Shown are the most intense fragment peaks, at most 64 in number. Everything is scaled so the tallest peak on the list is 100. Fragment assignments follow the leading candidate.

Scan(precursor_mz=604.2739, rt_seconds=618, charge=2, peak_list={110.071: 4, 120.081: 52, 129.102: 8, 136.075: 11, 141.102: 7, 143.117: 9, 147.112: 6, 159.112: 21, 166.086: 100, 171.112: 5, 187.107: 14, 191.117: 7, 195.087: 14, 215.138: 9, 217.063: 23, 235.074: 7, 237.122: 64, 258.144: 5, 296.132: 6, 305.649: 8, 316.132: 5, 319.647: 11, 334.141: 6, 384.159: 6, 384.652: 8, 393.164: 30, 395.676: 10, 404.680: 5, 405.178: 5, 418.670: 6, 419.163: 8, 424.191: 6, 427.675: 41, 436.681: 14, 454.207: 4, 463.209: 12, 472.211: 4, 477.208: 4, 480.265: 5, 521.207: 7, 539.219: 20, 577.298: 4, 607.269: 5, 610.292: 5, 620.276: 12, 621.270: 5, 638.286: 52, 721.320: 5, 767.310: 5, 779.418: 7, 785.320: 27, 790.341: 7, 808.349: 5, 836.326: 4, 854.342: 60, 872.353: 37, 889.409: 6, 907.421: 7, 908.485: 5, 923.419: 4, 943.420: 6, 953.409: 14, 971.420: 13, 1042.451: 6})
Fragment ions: 110.071 (immonium H), 120.081 (immonium F), 143.117 (int(VA-CO)), 159.112 (int(SV-CO)), 166.086 (y1), 171.112 (int(VA)), 187.107 (int(SV)), 195.087 (b2), 217.063 (int(M(ox)S-H2O)), 235.074 (int(M(ox)S)), 237.122 (y2), 258.144 (int(SVA)), 296.132 (b3), 316.132 (int(VM(ox)S-H2O)), 319.647 (b6 2+), 334.141 (int(VM(ox)S)), 384.159 (b7-H2O 2+), 384.652 (b7-NH3 2+), 393.164 (b7 2+), 405.178 (int(M(ox)SVA)), 424.191 (b4), 427.675 (b8-H2O 2+), 436.681 (b8 2+), 477.208 (b9-H2O 2+), 521.207 (b5-H2O), 539.219 (b5), 610.292 (a6), 620.276 (b6-H2O), 638.286 (b6), 721.320 (b7-CH4SO), 767.310 (b7-H2O), 785.320 (b7), 808.349 (b8-CH4SO), 854.342 (b8-H2O), 872.353 (b8), 907.421 (b9-CH4SO), 943.420 (a9), 953.409 (b9-H2O), 971.420 (b9), 1042.451 (b10)
Proposed peptide: GHTQDVM(ox)SVAF, probability 99%
Formula: C51H78N14O18S | Error: -0.6 ppm | Explained intensity: 83% | Cleavages seen: 9 of 10 | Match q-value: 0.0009 | Taxon: Dictyostelium discoideum | Precursor neutral mass: 1206.533 Da | Termini: one end was not made by the enzyme | Stretches of unproven order: G1-H2

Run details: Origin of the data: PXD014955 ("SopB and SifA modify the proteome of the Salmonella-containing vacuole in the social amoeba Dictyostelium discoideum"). The study's record names Dictyostelium discoideum and Salmonella enterica subsp. enterica serovar Typhimurium str. 14028S. Conditions of this sample: fraction: gel slice 7. The protease here was trypsin. Spectra were acquired by HCD fragmentation; the instrument was Q Exactive.